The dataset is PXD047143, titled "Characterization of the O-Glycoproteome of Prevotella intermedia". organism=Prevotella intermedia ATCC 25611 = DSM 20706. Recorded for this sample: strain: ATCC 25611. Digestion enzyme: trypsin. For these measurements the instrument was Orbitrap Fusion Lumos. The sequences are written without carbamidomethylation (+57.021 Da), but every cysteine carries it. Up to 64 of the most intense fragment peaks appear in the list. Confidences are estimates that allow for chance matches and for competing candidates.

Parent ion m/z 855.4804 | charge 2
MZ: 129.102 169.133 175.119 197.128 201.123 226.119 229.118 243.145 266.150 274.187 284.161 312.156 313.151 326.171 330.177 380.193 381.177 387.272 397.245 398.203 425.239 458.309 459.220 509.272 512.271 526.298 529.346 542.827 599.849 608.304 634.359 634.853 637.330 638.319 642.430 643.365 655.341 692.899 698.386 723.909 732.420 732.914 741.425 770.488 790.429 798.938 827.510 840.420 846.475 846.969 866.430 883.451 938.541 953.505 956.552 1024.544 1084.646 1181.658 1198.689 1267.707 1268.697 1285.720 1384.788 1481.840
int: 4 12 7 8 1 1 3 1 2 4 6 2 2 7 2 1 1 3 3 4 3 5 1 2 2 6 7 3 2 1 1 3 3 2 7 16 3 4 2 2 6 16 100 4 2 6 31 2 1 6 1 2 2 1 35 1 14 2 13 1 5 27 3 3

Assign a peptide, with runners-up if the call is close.
LDPVSNKEGQLAAIVR
ID confidence: 99%

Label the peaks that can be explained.
169.133 (internal-PV-CO) | 175.119 (y1) | 197.128 (internal-PV) | 201.123 (a2) | 229.118 (b2) | 243.145 (internal-NK) | 266.150 (internal-PVS-H2O) | 274.187 (y2) | 284.161 (internal-PVS) | 312.156 (internal-DPV) | 326.171 (b3) | 330.177 (internal-SNK) | 387.272 (y3) | 397.245 (a4) | 398.203 (internal-PVSN) | 425.239 (b4) | 458.309 (y4) | 459.220 (internal-SNKE) | 512.271 (b5) | 526.298 (internal-PVSNK) | 529.346 (y5) | 542.827 (y10²⁺) | 599.849 (y11²⁺) | 608.304 (b6-H2O) | 634.359 (y12-H2O²⁺) | 634.853 (y12-NH3²⁺) | 642.430 (y6) | 643.365 (y12²⁺) | 655.341 (internal-PVSNKE) | 692.899 (y13²⁺) | 732.420 (y14-H2O²⁺) | 732.914 (y14-NH3²⁺) | 741.425 (y14²⁺) | 770.488 (y7) | 790.429 (y15-NH3²⁺) | 798.938 (y15²⁺) | 827.510 (y8) | 846.475 (parent-H2O²⁺) | 846.969 (parent-NH3²⁺) | 866.430 (b8-NH3) | 883.451 (b8) | 938.541 (y9-H2O) | 956.552 (y9) | 1084.646 (y10) | 1181.658 (y11-NH3) | 1198.689 (y11) | 1267.707 (y12-H2O) | 1268.697 (y12-NH3) | 1285.720 (y12) | 1384.788 (y13) | 1481.840 (y14)

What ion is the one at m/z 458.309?
The ion observed at m/z 458.309 is y4. It represents the last 4 residues (AIVR), charge 1+.